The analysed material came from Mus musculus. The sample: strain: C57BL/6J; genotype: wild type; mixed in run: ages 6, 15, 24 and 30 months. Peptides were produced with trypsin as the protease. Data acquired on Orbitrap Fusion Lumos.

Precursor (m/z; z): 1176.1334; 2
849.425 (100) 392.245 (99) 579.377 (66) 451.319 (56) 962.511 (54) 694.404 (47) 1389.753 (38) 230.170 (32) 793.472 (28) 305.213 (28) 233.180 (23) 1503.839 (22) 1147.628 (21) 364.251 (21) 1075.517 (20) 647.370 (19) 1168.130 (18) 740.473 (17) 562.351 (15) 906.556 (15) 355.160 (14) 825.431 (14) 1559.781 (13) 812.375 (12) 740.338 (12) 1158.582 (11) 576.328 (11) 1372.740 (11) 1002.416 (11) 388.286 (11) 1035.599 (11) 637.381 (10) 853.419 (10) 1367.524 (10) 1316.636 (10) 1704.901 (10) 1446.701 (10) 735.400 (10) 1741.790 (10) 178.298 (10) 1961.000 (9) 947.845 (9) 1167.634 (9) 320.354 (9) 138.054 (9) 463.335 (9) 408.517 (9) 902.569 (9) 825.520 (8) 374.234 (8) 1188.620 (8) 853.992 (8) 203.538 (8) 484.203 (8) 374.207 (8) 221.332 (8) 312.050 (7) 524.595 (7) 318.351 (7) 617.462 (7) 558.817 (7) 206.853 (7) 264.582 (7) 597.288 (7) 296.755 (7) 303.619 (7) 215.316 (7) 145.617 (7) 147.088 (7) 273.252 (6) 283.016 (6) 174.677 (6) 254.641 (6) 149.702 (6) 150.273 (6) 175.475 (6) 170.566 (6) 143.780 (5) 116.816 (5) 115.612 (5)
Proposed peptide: [+304.2071]-SPSASDLPQEELVDQK[+304.2071] (0.99)
Precursor error: +0.4 ppm; Bond coverage: 11 of 15; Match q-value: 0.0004; Protein: Complement factor I (Cfi, Q61129); Protein positions: 20-35; Organism: Mus musculus
Annotated peaks: 305.21 = tag ion | 355.16 = int. PQE | 364.25 = a1 | 392.25 = b1 | 451.32 = y1 | 484.20 = int. PQEE | 562.35 = y2-17 | 576.33 = b3 | 579.38 = y2 | 597.29 = int. PQEEL | 647.37 = b4 | 694.40 = y3 | 793.47 = y4 | 849.43 = b6 | 906.56 = y5 | 962.51 = b7 | 1035.60 = y6 | 1389.75 = y9 | 1704.90 = y12